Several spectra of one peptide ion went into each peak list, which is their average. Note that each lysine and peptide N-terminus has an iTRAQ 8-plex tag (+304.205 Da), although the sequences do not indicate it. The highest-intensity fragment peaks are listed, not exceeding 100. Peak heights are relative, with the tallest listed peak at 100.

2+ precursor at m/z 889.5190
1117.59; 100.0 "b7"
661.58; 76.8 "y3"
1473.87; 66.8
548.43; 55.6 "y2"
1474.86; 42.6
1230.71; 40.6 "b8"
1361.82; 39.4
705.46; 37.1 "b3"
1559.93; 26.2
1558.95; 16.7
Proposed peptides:
#1 IWTPAEDLPK [fairly high, 90%]
PTMs: only the fixed ones | Formula: C69[13C]14H132N18[15N]2O22 | Monoisotopic mass: 1777.0235 Da | From protein: Puromycin-sensitive aminopeptidase (MPA1, Q8H0S9) | Taxon: Arabidopsis thaliana

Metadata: The sample originates from Arabidopsis thaliana. The fragments were produced by CID. Fragments were measured at unit resolution, so match them within 0.5 m/z.